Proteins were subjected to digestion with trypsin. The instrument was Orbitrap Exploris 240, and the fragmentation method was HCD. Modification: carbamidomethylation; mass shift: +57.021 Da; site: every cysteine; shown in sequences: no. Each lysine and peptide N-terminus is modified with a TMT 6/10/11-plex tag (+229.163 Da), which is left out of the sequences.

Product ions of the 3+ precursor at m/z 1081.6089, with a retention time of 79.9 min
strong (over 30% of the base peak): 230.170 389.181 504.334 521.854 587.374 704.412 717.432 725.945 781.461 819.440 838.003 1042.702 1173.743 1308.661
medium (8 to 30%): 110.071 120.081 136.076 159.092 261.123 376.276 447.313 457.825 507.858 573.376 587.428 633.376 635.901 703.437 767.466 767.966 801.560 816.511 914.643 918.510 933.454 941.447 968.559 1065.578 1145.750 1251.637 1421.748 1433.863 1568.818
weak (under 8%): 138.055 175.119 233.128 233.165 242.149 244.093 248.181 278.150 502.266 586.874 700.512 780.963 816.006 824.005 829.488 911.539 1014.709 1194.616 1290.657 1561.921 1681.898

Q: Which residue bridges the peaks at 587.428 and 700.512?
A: Peak-to-peak difference 113.084; matches leucine or isoleucine (L/I), residue mass 113.084.

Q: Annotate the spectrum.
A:
y1 +K: 376.276
y2 +A: 447.313
y3 +G: 504.334
y4 +E: 633.376
y5 +A: 704.412
y6 +D: 819.440
y7 +V: 918.510
y8 +F: 1065.578
y9 +E: 1194.616
y10 +G: 1251.637
y11 +G: 1308.661
y12 +I: 1421.748
y13 +F: 1568.818
y14 +L: 1681.898
b1 +K: 587.428
b2 +L: 700.512
b3 +T: 801.560
b4 +L: 914.643
b4(2+): 457.825
b5 +Q: 1042.702
b5(2+): 521.854
b6 +M: 1173.743
b6(2+): 587.374
b7(2+) +P: 635.901
b8 +Y: 1433.863
b8(2+): 717.432
b9 +Q: 1561.921
b9(2+): 781.461
b10(2+) +L: 838.003
b11(2+) +F: 911.539
y11-H2O: 1290.657
b10-NH3(2+): 829.488
a5: 1014.709
a6: 1145.750
int PY-CO: 233.128
int LQ: 242.149
int GGE: 244.093
int PY: 261.123
int PYQ: 389.181
int PYQL: 502.266
imm(F): 120.081
imm(Y): 136.076
cleaved tag: 230.170

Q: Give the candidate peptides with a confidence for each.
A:
- KLTLQMPYQLFIGGEFVDAEGAK | 99%

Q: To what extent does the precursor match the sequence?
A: Referenced to the computed m/z of 1081.6083, the error is +0.6 ppm.

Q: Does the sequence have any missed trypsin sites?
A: 1 (after K1).

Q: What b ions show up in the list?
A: b1, b2, b3, b4, b5, b6, b7, b8, b9, b10 and b11.

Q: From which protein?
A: Cytosolic 10-formyltetrahydrofolate dehydrogenase (Aldh1l1, Q8R0Y6), residues 415 to 437.